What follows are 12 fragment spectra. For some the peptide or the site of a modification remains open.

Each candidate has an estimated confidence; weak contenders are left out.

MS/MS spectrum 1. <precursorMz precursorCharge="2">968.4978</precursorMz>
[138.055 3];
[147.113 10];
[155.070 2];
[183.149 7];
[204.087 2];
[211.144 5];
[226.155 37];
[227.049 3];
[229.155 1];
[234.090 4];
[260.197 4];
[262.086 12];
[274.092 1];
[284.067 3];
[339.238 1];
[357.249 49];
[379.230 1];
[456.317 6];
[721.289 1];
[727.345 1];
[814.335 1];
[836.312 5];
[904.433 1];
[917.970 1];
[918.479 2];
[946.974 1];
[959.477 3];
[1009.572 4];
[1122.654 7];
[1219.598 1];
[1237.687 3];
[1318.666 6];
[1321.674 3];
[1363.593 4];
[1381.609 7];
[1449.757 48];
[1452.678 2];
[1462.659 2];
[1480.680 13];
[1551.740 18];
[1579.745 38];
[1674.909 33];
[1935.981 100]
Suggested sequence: none found

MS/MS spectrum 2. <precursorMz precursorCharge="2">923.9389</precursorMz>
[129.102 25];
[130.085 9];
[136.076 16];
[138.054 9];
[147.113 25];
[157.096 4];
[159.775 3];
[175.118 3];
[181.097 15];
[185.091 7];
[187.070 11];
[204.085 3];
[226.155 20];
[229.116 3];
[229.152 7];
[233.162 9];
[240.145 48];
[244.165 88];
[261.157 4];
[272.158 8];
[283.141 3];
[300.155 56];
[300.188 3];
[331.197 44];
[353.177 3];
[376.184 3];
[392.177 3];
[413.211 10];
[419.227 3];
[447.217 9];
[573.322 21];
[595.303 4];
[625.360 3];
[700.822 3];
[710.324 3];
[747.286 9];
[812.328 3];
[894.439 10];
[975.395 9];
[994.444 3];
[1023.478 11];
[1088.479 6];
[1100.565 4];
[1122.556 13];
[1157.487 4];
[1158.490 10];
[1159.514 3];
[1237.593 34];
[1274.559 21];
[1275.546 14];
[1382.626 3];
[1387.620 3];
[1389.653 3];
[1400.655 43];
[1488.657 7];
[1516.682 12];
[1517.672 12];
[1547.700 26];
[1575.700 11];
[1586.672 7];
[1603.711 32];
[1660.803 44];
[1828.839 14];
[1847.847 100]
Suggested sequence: ADLFYDVEALDLESPK plus a sodium ion in place of a proton (+21.982 Da), site not determined 90%
Fragment assignments:
[129.102 25] [y1-H2O];
[130.085 9] [y1-NH3];
[136.076 16] [immonium Y];
[138.054 9] [unknown];
[147.113 25] [y1];
[157.096 4] [internal-SP-CO];
[159.775 3] [unknown];
[175.118 3] [unknown];
[181.097 15] [unknown];
[185.091 7] [internal-SP];
[187.070 11] [b2];
[204.085 3] [unknown];
[226.155 20] [y2-H2O];
[229.116 3] [internal-DL];
[229.152 7] [unknown];
[233.162 9] [internal-LF-CO];
[240.145 48] [unknown];
[244.165 88] [y2];
[261.157 4] [internal-LF];
[272.158 8] [a3];
[283.141 3] [unknown];
[300.155 56] [b3];
[300.188 3] [unknown];
[331.197 44] [y3];
[353.177 3] [unknown];
[376.184 3] [internal-DLF];
[392.177 3] [unknown];
[413.211 10] [unknown];
[419.227 3] [a4];
[447.217 9] [b4];
[573.322 21] [y5];
[595.303 4] [unknown];
[625.360 3] [unknown];
[700.822 3] [y12(2+)];
[710.324 3] [y6];
[747.286 9] [unknown];
[812.328 3] [unknown];
[894.439 10] [y8];
[975.395 9] [unknown];
[994.444 3] [unknown];
[1023.478 11] [y9];
[1088.479 6] [unknown];
[1100.565 4] [unknown];
[1122.556 13] [y10];
[1157.487 4] [unknown];
[1158.490 10] [unknown];
[1159.514 3] [unknown];
[1237.593 34] [y11];
[1274.559 21] [b11];
[1275.546 14] [unknown];
[1382.626 3] [y12-H2O];
[1387.620 3] [b12];
[1389.653 3] [unknown];
[1400.655 43] [y12];
[1488.657 7] [unknown];
[1516.682 12] [b13];
[1517.672 12] [unknown];
[1547.700 26] [y13];
[1575.700 11] [unknown];
[1586.672 7] [unknown];
[1603.711 32] [b14];
[1660.803 44] [y14];
[1828.839 14] [unknown];
[1847.847 100] [unknown]

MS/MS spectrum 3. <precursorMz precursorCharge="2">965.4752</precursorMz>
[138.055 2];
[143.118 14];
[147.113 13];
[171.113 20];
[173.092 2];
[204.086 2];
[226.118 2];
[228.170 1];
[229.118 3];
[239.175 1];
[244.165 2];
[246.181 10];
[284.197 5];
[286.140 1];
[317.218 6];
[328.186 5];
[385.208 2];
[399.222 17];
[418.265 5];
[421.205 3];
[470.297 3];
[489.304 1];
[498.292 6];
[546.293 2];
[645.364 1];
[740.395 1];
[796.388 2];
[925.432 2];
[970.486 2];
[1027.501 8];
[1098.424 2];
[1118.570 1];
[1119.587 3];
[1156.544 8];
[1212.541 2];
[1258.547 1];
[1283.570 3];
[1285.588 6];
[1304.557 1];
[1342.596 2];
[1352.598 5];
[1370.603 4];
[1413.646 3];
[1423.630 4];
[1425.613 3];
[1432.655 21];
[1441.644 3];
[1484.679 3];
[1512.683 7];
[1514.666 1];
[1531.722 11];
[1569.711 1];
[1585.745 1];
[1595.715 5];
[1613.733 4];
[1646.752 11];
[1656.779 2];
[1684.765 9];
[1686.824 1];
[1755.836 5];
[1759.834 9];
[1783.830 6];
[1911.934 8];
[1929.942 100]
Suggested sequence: AVLDVFEEGTEASAATAVK with a sodium ion in place of a proton (+21.982 Da) (unlocalised) 90%
Fragment assignments:
[138.055 2] [unknown];
[143.118 14] [a2];
[147.113 13] [y1];
[171.113 20] [b2];
[173.092 2] [internal-AT];
[204.086 2] [unknown];
[226.118 2] [unknown];
[228.170 1] [y2-H2O];
[229.118 3] [internal-LD];
[239.175 1] [unknown];
[244.165 2] [unknown];
[246.181 10] [y2];
[284.197 5] [b3];
[286.140 1] [unknown];
[317.218 6] [y3];
[328.186 5] [internal-VLD];
[385.208 2] [unknown];
[399.222 17] [b4];
[418.265 5] [y4];
[421.205 3] [unknown];
[470.297 3] [a5];
[489.304 1] [y5];
[498.292 6] [b5];
[546.293 2] [unknown];
[645.364 1] [b6];
[740.395 1] [unknown];
[796.388 2] [b7];
[925.432 2] [b8];
[970.486 2] [unknown];
[1027.501 8] [unknown];
[1098.424 2] [unknown];
[1118.570 1] [unknown];
[1119.587 3] [unknown];
[1156.544 8] [unknown];
[1212.541 2] [b11];
[1258.547 1] [unknown];
[1283.570 3] [b12];
[1285.588 6] [y13];
[1304.557 1] [unknown];
[1342.596 2] [unknown];
[1352.598 5] [b13-H2O];
[1370.603 4] [b13];
[1413.646 3] [a14];
[1423.630 4] [b14-H2O];
[1425.613 3] [unknown];
[1432.655 21] [y14];
[1441.644 3] [b14];
[1484.679 3] [a15];
[1512.683 7] [b15];
[1514.666 1] [unknown];
[1531.722 11] [y15];
[1569.711 1] [unknown];
[1585.745 1] [unknown];
[1595.715 5] [b16-H2O];
[1613.733 4] [b16];
[1646.752 11] [y16];
[1656.779 2] [a17];
[1684.765 9] [b17];
[1686.824 1] [unknown];
[1755.836 5] [a18];
[1759.834 9] [y17];
[1783.830 6] [b18];
[1911.934 8] [unknown];
[1929.942 100] [prec]

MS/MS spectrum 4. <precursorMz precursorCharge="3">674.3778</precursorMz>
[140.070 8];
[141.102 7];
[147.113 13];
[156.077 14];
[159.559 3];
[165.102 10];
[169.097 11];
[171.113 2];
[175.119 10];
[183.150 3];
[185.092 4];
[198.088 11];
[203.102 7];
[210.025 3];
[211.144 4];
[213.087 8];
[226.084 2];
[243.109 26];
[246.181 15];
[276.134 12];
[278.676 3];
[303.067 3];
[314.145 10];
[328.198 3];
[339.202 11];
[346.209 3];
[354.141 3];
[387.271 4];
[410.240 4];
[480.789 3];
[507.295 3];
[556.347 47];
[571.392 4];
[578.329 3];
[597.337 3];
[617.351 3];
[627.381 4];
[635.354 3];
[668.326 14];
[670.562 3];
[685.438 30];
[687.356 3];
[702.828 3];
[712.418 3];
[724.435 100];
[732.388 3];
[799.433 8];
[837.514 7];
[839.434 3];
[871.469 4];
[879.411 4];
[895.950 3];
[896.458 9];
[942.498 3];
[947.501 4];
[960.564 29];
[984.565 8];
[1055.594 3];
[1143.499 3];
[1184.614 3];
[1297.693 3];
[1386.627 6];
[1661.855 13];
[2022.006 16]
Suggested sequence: (cam)-ANAGKPKDPTFIPAPIQAK 70%
Fragment assignments:
[140.070 8] [unknown];
[141.102 7] [unknown];
[147.113 13] [y1];
[156.077 14] [unknown];
[159.559 3] [unknown];
[165.102 10] [unknown];
[169.097 11] [unknown];
[171.113 2] [unknown];
[175.119 10] [unknown];
[183.150 3] [unknown];
[185.092 4] [unknown];
[198.088 11] [unknown];
[203.102 7] [unknown];
[210.025 3] [unknown];
[211.144 4] [unknown];
[213.087 8] [unknown];
[226.084 2] [b2-NH3];
[243.109 26] [b2];
[246.181 15] [unknown];
[276.134 12] [unknown];
[278.676 3] [y5(2+)];
[303.067 3] [unknown];
[314.145 10] [b3];
[328.198 3] [y3-H2O];
[339.202 11] [internal-PIQ];
[346.209 3] [y3];
[354.141 3] [b4-NH3];
[387.271 4] [unknown];
[410.240 4] [internal-APIQ];
[480.789 3] [unknown];
[507.295 3] [internal-PAPIQ];
[556.347 47] [y5];
[571.392 4] [unknown];
[578.329 3] [internal-PAPIQA];
[597.337 3] [unknown];
[617.351 3] [unknown];
[627.381 4] [y6];
[635.354 3] [unknown];
[668.326 14] [unknown];
[670.562 3] [unknown];
[685.438 30] [unknown];
[687.356 3] [unknown];
[702.828 3] [unknown];
[712.418 3] [unknown];
[724.435 100] [y7];
[732.388 3] [unknown];
[799.433 8] [unknown];
[837.514 7] [y8];
[839.434 3] [b8];
[871.469 4] [unknown];
[879.411 4] [unknown];
[895.950 3] [unknown];
[896.458 9] [unknown];
[942.498 3] [unknown];
[947.501 4] [unknown];
[960.564 29] [unknown];
[984.565 8] [unknown];
[1055.594 3] [unknown];
[1143.499 3] [unknown];
[1184.614 3] [b11];
[1297.693 3] [b12];
[1386.627 6] [unknown];
[1661.855 13] [unknown];
[2022.006 16] [unknown]

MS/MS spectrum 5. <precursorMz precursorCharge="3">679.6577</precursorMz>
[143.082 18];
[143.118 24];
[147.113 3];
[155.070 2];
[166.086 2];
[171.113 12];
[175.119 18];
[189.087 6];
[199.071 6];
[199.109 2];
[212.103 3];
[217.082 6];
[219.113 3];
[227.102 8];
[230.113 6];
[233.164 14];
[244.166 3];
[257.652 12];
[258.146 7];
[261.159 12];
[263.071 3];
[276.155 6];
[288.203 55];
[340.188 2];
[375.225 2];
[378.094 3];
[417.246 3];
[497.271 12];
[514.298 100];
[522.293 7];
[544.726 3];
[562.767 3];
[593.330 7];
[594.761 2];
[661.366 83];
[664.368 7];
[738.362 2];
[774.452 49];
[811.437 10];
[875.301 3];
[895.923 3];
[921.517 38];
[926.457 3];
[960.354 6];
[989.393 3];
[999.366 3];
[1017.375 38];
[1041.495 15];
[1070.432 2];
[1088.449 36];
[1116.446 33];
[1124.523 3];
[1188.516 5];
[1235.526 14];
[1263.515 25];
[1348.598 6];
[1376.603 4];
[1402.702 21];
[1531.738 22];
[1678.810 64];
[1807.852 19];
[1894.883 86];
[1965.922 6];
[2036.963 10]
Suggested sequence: AASEFESSEGVFLFPELR and a sodium ion in place of a proton (+21.982 Da), position not fixed by the fragments 90%
Fragment assignments:
[143.082 18] [b2];
[143.118 24] [unknown];
[147.113 3] [unknown];
[155.070 2] [unknown];
[166.086 2] [unknown];
[171.113 12] [unknown];
[175.119 18] [y1];
[189.087 6] [internal-SE-CO];
[199.071 6] [internal-SE-H2O];
[199.109 2] [internal-PE-CO];
[212.103 3] [b3-H2O];
[217.082 6] [internal-SE];
[219.113 3] [unknown];
[227.102 8] [internal-PE];
[230.113 6] [b3];
[233.164 14] [internal-FL-CO];
[244.166 3] [unknown];
[257.652 12] [y4(2+)];
[258.146 7] [unknown];
[261.159 12] [internal-FL];
[263.071 3] [unknown];
[276.155 6] [unknown];
[288.203 55] [y2];
[340.188 2] [internal-PEL];
[375.225 2] [unknown];
[378.094 3] [unknown];
[417.246 3] [y3];
[497.271 12] [y4-NH3];
[514.298 100] [y4];
[522.293 7] [unknown];
[544.726 3] [unknown];
[562.767 3] [unknown];
[593.330 7] [unknown];
[594.761 2] [unknown];
[661.366 83] [y5];
[664.368 7] [unknown];
[738.362 2] [unknown];
[774.452 49] [y6];
[811.437 10] [unknown];
[875.301 3] [unknown];
[895.923 3] [y15-NH3(2+)];
[921.517 38] [y7];
[926.457 3] [unknown];
[960.354 6] [b9];
[989.393 3] [unknown];
[999.366 3] [b10-H2O];
[1017.375 38] [b10];
[1041.495 15] [unknown];
[1070.432 2] [unknown];
[1088.449 36] [a11];
[1116.446 33] [b11];
[1124.523 3] [unknown];
[1188.516 5] [unknown];
[1235.526 14] [a12];
[1263.515 25] [b12];
[1348.598 6] [a13];
[1376.603 4] [b13];
[1402.702 21] [y12];
[1531.738 22] [y13];
[1678.810 64] [y14];
[1807.852 19] [y15];
[1894.883 86] [y16];
[1965.922 6] [y17];
[2036.963 10] [prec]

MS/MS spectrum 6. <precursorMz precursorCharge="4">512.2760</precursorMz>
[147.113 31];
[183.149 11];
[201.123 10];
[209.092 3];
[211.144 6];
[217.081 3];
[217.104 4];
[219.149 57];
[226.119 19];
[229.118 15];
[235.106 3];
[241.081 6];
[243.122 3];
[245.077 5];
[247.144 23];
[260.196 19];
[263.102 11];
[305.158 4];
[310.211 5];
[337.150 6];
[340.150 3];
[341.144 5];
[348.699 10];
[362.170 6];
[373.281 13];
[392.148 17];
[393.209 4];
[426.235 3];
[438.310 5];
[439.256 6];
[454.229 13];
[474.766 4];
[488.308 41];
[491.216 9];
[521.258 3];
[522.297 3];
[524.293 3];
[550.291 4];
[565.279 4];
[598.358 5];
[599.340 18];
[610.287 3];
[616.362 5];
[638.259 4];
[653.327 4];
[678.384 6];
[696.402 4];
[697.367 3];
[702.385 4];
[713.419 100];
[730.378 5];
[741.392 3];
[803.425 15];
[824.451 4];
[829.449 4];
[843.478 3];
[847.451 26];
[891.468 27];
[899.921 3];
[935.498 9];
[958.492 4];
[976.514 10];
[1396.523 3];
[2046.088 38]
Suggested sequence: VFDEFKPLVEEPQN(deam)LIK 98%
Modifications: deamidation on N14
Formula: C96H148N20O29
Precursor mass error: +1.4 ppm
Fragment assignments:
[147.113 31] [y1];
[183.149 11] [internal-PL-CO];
[201.123 10] [internal-VE-CO];
[209.092 3] [unknown];
[211.144 6] [internal-PL];
[217.081 3] [internal-DE-CO];
[217.104 4] [unknown];
[219.149 57] [a2];
[226.119 19] [internal-PQ];
[229.118 15] [internal-VE];
[235.106 3] [internal-FD-CO];
[241.081 6] [unknown];
[243.122 3] [unknown];
[245.077 5] [internal-DE];
[247.144 23] [b2];
[260.196 19] [y2];
[263.102 11] [internal-FD];
[305.158 4] [unknown];
[310.211 5] [internal-PLV];
[337.150 6] [unknown];
[340.150 3] [unknown];
[341.144 5] [internal-PQN(deam)];
[348.699 10] [y6-NH3(2+)];
[362.170 6] [b3];
[373.281 13] [y3];
[392.148 17] [unknown];
[393.209 4] [unknown];
[426.235 3] [unknown];
[438.310 5] [internal-KPLV];
[439.256 6] [internal-PLVE];
[454.229 13] [internal-PQN(deam)L];
[474.766 4] [unknown];
[488.308 41] [y4];
[491.216 9] [b4];
[521.258 3] [unknown];
[522.297 3] [unknown];
[524.293 3] [unknown];
[550.291 4] [unknown];
[565.279 4] [unknown];
[598.358 5] [unknown];
[599.340 18] [y5-NH3];
[610.287 3] [unknown];
[616.362 5] [y5];
[638.259 4] [unknown];
[653.327 4] [unknown];
[678.384 6] [unknown];
[696.402 4] [unknown];
[697.367 3] [unknown];
[702.385 4] [unknown];
[713.419 100] [y6];
[730.378 5] [unknown];
[741.392 3] [unknown];
[803.425 15] [unknown];
[824.451 4] [y7-H2O];
[829.449 4] [unknown];
[843.478 3] [unknown];
[847.451 26] [unknown];
[891.468 27] [y15-H2O(2+)];
[899.921 3] [unknown];
[935.498 9] [unknown];
[958.492 4] [unknown];
[976.514 10] [b8];
[1396.523 3] [unknown];
[2046.088 38] [prec]

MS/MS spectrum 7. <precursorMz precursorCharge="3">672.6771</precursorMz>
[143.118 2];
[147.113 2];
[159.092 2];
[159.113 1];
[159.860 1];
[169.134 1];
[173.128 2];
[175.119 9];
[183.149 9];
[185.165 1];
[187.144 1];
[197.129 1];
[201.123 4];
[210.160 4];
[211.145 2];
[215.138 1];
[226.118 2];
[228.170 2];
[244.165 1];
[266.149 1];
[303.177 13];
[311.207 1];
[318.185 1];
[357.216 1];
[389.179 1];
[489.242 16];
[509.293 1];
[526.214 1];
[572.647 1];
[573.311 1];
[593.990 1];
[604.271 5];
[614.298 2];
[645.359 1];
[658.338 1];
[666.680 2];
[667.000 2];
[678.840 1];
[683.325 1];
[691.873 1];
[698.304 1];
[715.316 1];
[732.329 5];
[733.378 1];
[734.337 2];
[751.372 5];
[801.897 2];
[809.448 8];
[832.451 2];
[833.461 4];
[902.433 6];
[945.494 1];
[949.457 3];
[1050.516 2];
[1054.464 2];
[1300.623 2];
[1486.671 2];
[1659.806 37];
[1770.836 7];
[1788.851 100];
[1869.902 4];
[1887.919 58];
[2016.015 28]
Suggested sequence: no confident match

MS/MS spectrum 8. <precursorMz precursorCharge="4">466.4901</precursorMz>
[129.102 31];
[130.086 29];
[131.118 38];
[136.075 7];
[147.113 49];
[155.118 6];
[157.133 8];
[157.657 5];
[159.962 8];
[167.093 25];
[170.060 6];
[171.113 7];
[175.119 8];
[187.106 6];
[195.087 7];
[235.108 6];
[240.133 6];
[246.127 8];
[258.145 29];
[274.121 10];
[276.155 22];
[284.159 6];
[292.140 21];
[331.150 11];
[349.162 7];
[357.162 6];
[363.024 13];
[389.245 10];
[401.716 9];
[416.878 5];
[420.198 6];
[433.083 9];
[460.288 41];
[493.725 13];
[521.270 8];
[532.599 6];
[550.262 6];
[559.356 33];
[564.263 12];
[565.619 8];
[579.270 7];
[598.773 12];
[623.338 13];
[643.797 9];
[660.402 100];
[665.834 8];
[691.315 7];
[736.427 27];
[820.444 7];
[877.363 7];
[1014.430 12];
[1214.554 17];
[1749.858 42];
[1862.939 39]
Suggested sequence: (cam)-LGPHAGDVEGHLSFLEK 35% or LGPH(cam)AGDVEGHLSFLEK 15% or LGPHAGDVEGH(cam)LSFLEK 15%
The site of the modification is ambiguous.
Fragment assignments for the first candidate:
[129.102 31] [y1-H2O];
[130.086 29] [y1-NH3];
[131.118 38] [unknown];
[136.075 7] [unknown];
[147.113 49] [y1];
[155.118 6] [unknown];
[157.133 8] [unknown];
[157.657 5] [unknown];
[159.962 8] [unknown];
[167.093 25] [unknown];
[170.060 6] [unknown];
[171.113 7] [b1];
[175.119 8] [unknown];
[187.106 6] [unknown];
[195.087 7] [unknown];
[235.108 6] [unknown];
[240.133 6] [unknown];
[246.127 8] [unknown];
[258.145 29] [y2-H2O];
[274.121 10] [unknown];
[276.155 22] [y2];
[284.159 6] [unknown];
[292.140 21] [internal-GPH];
[331.150 11] [unknown];
[349.162 7] [unknown];
[357.162 6] [unknown];
[363.024 13] [unknown];
[389.245 10] [y3];
[401.716 9] [unknown];
[416.878 5] [unknown];
[420.198 6] [unknown];
[433.083 9] [unknown];
[460.288 41] [unknown];
[493.725 13] [unknown];
[521.270 8] [y9-H2O(2+)];
[532.599 6] [unknown];
[550.262 6] [unknown];
[559.356 33] [unknown];
[564.263 12] [b11(2+)];
[565.619 8] [unknown];
[579.270 7] [unknown];
[598.773 12] [unknown];
[623.338 13] [y5];
[643.797 9] [unknown];
[660.402 100] [unknown];
[665.834 8] [y12(2+)];
[691.315 7] [unknown];
[736.427 27] [y6];
[820.444 7] [unknown];
[877.363 7] [unknown];
[1014.430 12] [unknown];
[1214.554 17] [unknown];
[1749.858 42] [unknown];
[1862.939 39] [prec]

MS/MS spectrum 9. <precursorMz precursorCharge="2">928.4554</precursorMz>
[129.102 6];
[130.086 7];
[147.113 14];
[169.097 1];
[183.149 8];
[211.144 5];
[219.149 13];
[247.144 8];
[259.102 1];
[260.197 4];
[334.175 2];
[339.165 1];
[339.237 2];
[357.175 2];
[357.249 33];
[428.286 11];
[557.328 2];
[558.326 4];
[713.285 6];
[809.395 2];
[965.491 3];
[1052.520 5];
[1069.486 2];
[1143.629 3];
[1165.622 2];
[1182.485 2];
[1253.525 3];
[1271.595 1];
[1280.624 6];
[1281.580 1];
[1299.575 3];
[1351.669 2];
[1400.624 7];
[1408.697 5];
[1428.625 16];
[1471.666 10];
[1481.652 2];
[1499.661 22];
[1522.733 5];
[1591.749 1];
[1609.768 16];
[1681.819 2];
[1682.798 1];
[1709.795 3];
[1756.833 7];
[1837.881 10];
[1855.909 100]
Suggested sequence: VFSNGADLSGVTEEAPLK and a sodium ion in place of a proton (+21.982 Da), position not fixed by the fragments 90%
Fragment assignments:
[129.102 6] [y1-H2O];
[130.086 7] [y1-NH3];
[147.113 14] [y1];
[169.097 1] [internal-AP];
[183.149 8] [internal-PL-CO];
[211.144 5] [internal-PL];
[219.149 13] [a2];
[247.144 8] [b2];
[259.102 1] [internal-SNG];
[260.197 4] [y2];
[334.175 2] [b3];
[339.165 1] [unknown];
[339.237 2] [y3-H2O];
[357.175 2] [unknown];
[357.249 33] [y3];
[428.286 11] [y4];
[557.328 2] [y5];
[558.326 4] [unknown];
[713.285 6] [b7];
[809.395 2] [unknown];
[965.491 3] [unknown];
[1052.520 5] [unknown];
[1069.486 2] [b11];
[1143.629 3] [y11];
[1165.622 2] [unknown];
[1182.485 2] [unknown];
[1253.525 3] [unknown];
[1271.595 1] [unknown];
[1280.624 6] [y12];
[1281.580 1] [b13-H2O];
[1299.575 3] [b13];
[1351.669 2] [y13];
[1400.624 7] [a14];
[1408.697 5] [y14];
[1428.625 16] [b14];
[1471.666 10] [a15];
[1481.652 2] [b15-H2O];
[1499.661 22] [b15];
[1522.733 5] [y15];
[1591.749 1] [y16-H2O];
[1609.768 16] [y16];
[1681.819 2] [unknown];
[1682.798 1] [unknown];
[1709.795 3] [b17];
[1756.833 7] [y17];
[1837.881 10] [unknown];
[1855.909 100] [prec]

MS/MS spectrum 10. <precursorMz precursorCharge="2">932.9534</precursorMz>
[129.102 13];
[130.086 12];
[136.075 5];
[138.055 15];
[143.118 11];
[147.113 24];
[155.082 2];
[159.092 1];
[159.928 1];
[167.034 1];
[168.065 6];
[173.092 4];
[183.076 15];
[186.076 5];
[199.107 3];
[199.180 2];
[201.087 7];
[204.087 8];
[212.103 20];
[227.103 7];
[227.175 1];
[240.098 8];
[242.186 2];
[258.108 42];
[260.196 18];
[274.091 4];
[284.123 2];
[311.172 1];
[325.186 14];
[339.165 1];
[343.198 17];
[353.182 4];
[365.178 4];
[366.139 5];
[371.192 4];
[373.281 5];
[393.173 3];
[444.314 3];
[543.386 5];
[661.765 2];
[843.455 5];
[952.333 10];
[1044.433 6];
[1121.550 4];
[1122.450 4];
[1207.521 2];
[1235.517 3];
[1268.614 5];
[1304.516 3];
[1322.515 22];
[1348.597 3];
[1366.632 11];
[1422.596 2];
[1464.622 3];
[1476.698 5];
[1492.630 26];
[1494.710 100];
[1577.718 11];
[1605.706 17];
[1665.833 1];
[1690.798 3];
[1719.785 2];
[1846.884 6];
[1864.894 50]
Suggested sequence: EAGIPEFYDYDVALIK with a sodium ion in place of a proton (+21.982 Da); the site is not settled 90%
Fragment assignments:
[129.102 13] [y1-H2O];
[130.086 12] [y1-NH3];
[136.075 5] [immonium Y];
[138.055 15] [unknown];
[143.118 11] [unknown];
[147.113 24] [y1];
[155.082 2] [unknown];
[159.092 1] [unknown];
[159.928 1] [unknown];
[167.034 1] [unknown];
[168.065 6] [unknown];
[173.092 4] [a2];
[183.076 15] [b2-H2O];
[186.076 5] [unknown];
[199.107 3] [internal-PE-CO];
[199.180 2] [internal-LI-CO];
[201.087 7] [b2];
[204.087 8] [unknown];
[212.103 20] [unknown];
[227.103 7] [internal-PE];
[227.175 1] [internal-LI];
[240.098 8] [b3-H2O];
[242.186 2] [y2-H2O];
[258.108 42] [b3];
[260.196 18] [y2];
[274.091 4] [unknown];
[284.123 2] [unknown];
[311.172 1] [unknown];
[325.186 14] [unknown];
[339.165 1] [unknown];
[343.198 17] [a4];
[353.182 4] [b4-H2O];
[365.178 4] [unknown];
[366.139 5] [unknown];
[371.192 4] [b4];
[373.281 5] [y3];
[393.173 3] [unknown];
[444.314 3] [y4];
[543.386 5] [y5];
[661.765 2] [unknown];
[843.455 5] [unknown];
[952.333 10] [unknown];
[1044.433 6] [b9];
[1121.550 4] [y9];
[1122.450 4] [unknown];
[1207.521 2] [unknown];
[1235.517 3] [unknown];
[1268.614 5] [y10];
[1304.516 3] [b11-H2O];
[1322.515 22] [b11];
[1348.597 3] [unknown];
[1366.632 11] [unknown];
[1422.596 2] [unknown];
[1464.622 3] [a13];
[1476.698 5] [y12-H2O];
[1492.630 26] [b13];
[1494.710 100] [y12];
[1577.718 11] [a14];
[1605.706 17] [b14];
[1665.833 1] [unknown];
[1690.798 3] [unknown];
[1719.785 2] [unknown];
[1846.884 6] [unknown];
[1864.894 50] [prec]

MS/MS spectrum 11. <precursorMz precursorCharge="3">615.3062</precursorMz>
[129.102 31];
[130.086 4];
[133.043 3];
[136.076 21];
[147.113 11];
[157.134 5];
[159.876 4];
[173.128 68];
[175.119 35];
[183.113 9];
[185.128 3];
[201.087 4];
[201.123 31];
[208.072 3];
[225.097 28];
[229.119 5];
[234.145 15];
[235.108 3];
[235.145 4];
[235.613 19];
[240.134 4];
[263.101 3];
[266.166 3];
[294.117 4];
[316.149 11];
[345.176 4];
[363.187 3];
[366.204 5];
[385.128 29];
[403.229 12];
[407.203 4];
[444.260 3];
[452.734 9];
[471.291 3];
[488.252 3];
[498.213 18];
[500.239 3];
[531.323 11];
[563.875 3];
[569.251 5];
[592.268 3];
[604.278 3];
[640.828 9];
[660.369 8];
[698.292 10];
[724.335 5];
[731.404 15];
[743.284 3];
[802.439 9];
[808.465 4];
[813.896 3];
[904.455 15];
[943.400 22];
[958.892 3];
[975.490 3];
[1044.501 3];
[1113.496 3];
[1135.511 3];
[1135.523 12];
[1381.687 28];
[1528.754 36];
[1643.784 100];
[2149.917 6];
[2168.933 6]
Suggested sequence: SLDFTELDVAAEKIDR with a sodium ion in place of a proton (+21.982 Da); the site is not settled 90%
Fragment assignments:
[129.102 31] [unknown];
[130.086 4] [unknown];
[133.043 3] [unknown];
[136.076 21] [unknown];
[147.113 11] [unknown];
[157.134 5] [unknown];
[159.876 4] [unknown];
[173.128 68] [a2];
[175.119 35] [y1];
[183.113 9] [b2-H2O];
[185.128 3] [unknown];
[201.087 4] [internal-AE];
[201.123 31] [b2];
[208.072 3] [unknown];
[225.097 28] [unknown];
[229.119 5] [internal-LD];
[234.145 15] [unknown];
[235.108 3] [internal-DF-CO];
[235.145 4] [unknown];
[235.613 19] [unknown];
[240.134 4] [unknown];
[263.101 3] [internal-DF];
[266.166 3] [y4(2+)];
[294.117 4] [unknown];
[316.149 11] [b3];
[345.176 4] [unknown];
[363.187 3] [unknown];
[366.204 5] [y6(2+)];
[385.128 29] [unknown];
[403.229 12] [y3];
[407.203 4] [unknown];
[444.260 3] [unknown];
[452.734 9] [unknown];
[471.291 3] [unknown];
[488.252 3] [unknown];
[498.213 18] [unknown];
[500.239 3] [unknown];
[531.323 11] [y4];
[563.875 3] [unknown];
[569.251 5] [unknown];
[592.268 3] [unknown];
[604.278 3] [unknown];
[640.828 9] [y11(2+)];
[660.369 8] [y5];
[698.292 10] [unknown];
[724.335 5] [unknown];
[731.404 15] [y6];
[743.284 3] [unknown];
[802.439 9] [y7];
[808.465 4] [unknown];
[813.896 3] [unknown];
[904.455 15] [unknown];
[943.400 22] [b8];
[958.892 3] [unknown];
[975.490 3] [unknown];
[1044.501 3] [unknown];
[1113.496 3] [b10];
[1135.511 3] [unknown];
[1135.523 12] [unknown];
[1381.687 28] [y12];
[1528.754 36] [y13];
[1643.784 100] [y14];
[2149.917 6] [unknown];
[2168.933 6] [unknown]

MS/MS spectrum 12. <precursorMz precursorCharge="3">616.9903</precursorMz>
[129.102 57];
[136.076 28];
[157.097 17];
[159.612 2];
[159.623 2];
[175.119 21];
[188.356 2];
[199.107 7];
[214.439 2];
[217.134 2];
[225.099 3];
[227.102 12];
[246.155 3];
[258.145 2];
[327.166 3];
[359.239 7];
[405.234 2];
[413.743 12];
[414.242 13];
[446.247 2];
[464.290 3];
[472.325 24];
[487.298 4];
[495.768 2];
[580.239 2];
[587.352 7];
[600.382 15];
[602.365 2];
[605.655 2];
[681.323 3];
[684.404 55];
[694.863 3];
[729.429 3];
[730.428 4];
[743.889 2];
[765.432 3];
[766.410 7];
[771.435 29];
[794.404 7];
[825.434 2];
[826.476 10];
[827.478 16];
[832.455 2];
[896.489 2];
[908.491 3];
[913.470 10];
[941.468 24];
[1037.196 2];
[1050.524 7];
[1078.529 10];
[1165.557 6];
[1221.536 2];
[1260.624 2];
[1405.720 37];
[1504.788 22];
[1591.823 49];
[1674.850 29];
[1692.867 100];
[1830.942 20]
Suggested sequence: no peptide assigned

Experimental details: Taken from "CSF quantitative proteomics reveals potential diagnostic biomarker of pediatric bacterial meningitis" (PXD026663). The biological material was derived from Homo sapiens. Digested with trypsin. The instrument used was Q Exactive. Multiply charged fragments may be listed at their singly charged m/z, since the data were charge-deconvoluted.